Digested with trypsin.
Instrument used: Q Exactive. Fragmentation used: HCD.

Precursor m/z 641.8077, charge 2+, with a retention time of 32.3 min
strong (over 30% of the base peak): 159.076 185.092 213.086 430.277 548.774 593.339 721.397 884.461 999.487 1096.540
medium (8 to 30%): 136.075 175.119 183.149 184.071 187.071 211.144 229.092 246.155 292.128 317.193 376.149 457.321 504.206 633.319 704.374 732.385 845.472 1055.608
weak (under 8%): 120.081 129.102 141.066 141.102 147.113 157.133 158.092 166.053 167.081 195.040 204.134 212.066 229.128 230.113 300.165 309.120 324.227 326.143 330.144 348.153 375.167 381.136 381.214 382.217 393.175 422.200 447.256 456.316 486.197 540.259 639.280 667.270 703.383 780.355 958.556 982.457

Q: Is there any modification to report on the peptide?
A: No, none.

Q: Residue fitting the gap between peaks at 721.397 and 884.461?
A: It works out to 163.064, which fits tyrosine (Y) (residue mass 163.063).

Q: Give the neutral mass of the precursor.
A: 1281.601 Da = 2 × (m/z − 1.00728).

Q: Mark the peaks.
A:
m/z 175.119: y1+
m/z 246.155: y2+
m/z 317.193: y3+
m/z 430.277: y4+
m/z 593.339: y5+
m/z 721.397: y6+
m/z 884.461: y7+
m/z 999.487: y8+
m/z 1096.540: y9+
m/z 548.774: y9++
m/z 187.071: b2+
m/z 158.092: y1-NH3+
m/z 229.128: y2-NH3+
m/z 300.165: y3-NH3+
m/z 704.374: y6-NH3+
m/z 982.457: y8-NH3+
m/z 540.259: y9-NH3++
m/z 381.136: b4-H2O+
m/z 159.076: a2+
m/z 185.092: internal PD-CO
m/z 213.086: internal PD
m/z 292.128: internal YQ
m/z 376.149: internal PDY
m/z 504.206: internal PDYQ
m/z 667.270: internal PDYQY
m/z 780.355: internal PDYQYL
m/z 136.075: Y immonium

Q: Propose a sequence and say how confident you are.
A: DAPDYQYLAAR (very strong)

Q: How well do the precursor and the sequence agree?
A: Theoretical m/z 641.8068; mass error +1.5 ppm.